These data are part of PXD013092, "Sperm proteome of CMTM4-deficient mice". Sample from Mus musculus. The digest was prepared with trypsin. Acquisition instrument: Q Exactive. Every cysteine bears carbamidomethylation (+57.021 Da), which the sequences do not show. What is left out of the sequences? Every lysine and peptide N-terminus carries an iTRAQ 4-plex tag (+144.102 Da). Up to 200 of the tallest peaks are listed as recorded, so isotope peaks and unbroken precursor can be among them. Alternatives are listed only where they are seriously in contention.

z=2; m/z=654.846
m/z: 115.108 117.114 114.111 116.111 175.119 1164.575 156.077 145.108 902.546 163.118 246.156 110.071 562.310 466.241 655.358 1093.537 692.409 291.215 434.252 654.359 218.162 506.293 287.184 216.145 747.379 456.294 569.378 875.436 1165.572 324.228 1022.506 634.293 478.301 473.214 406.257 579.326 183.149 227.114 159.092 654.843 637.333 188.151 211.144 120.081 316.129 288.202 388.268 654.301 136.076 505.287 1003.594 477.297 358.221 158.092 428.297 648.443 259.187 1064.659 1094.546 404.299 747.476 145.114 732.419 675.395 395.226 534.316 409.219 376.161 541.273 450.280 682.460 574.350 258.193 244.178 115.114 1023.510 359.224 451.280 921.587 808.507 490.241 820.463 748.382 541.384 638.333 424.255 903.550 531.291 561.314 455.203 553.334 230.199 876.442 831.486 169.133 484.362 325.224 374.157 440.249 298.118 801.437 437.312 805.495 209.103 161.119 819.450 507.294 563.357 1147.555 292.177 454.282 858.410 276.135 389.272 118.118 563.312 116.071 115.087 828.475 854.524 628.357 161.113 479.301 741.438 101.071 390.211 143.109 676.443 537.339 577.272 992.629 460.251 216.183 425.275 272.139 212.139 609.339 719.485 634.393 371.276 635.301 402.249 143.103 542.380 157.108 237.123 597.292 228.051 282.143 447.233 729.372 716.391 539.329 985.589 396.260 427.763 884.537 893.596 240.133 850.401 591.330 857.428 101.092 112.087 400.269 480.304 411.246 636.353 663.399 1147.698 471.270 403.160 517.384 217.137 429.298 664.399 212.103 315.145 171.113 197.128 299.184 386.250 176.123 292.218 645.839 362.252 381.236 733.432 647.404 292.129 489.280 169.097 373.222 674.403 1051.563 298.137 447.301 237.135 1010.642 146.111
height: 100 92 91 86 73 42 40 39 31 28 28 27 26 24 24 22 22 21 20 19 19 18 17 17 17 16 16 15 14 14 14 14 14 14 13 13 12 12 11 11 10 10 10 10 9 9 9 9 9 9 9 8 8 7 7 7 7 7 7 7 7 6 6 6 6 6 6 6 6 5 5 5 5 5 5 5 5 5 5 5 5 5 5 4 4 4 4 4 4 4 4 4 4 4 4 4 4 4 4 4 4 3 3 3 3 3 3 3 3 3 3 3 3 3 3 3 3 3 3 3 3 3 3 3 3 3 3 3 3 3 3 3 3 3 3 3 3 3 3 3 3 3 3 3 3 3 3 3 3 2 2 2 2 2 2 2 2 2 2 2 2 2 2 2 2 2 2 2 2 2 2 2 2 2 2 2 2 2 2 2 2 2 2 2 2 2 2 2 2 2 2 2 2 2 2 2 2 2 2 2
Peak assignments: reporter 115.108, reporter 117.114, reporter 114.111, reporter 116.111, y1 175.119, whole tag 145.108, b4 562.310, y9 1093.537, b3 434.252, b2 287.184, b1 216.145, y6 747.379, y7 875.436, y8 1022.506, y5 634.293, y3-NH3 473.214, a3 406.257, imm. W 159.092, parent++ 654.843, a1 188.151, imm. F 120.081, y1-NH3 158.092, a2 259.187, y9 13C 1094.546, b6 732.419, b5 675.395, a4 534.316, y2-NH3 376.161, reporter 115.114, y8 13C 1023.510, y3 490.241, y6 13C 748.382, y7 13C 876.442, b7-H2O 801.437, b7 819.450, y7-NH3 858.410, reporter 13C 118.118, b4 13C 563.312, imm. Q 101.071, y4 577.272, y5 13C 635.301, y1-H2O 157.108, y6-H2O 729.372, y7-H2O 857.428, imm. R-NH3 112.087, internal-SPW(diox) 403.160, y1 13C 176.123, parent-H2O++ 645.839, a5 647.404, whole tag 13C 146.111
Suggested sequence: AAFQLGSPW(diox)R
Certainty: 0.90
Runners-up: none in contention
Mods: dioxidation on W9
Matched intensity: 47%
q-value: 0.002
Protein: Aldehyde dehydrogenase, mitochondrial (Aldh2, P47738)
Residues: 87-96
Organism: Mus musculus
Neutral mass: 1307.677 Da
Order not shown by the fragments: P8-W9